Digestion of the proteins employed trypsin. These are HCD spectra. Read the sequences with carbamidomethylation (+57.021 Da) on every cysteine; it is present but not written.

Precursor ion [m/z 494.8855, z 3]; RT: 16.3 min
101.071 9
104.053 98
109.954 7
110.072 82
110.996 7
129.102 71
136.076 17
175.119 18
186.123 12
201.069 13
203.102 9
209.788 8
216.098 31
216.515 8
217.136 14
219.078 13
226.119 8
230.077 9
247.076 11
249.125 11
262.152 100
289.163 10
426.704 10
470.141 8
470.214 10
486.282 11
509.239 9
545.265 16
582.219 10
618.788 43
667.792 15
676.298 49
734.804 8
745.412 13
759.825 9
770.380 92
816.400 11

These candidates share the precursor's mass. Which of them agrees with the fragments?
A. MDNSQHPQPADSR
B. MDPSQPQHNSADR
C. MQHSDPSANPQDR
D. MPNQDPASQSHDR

MDNSQHPQPADSR, choice A. Looking at matched b and y ions, we get 7 for A, 4 for B, 2 for C and 2 for D.

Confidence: 99%
Marked peaks: 175.119 = y1 +R | 262.152 = y2 +S | 545.265 = y5 +PAD | 770.380 = y7 +PQ | 618.788 = y11(2+) | 676.298 = y12(2+) +D | 247.076 = b2 +MD | 216.098 = y4-17(2+) | 509.239 = y9-18(2+) | 667.792 = y12-17(2+) | 219.078 = a2 | 226.119 = int(PQ) | 230.077 = int(DN) | 101.071 = imm Q | 104.053 = imm M | 110.072 = imm H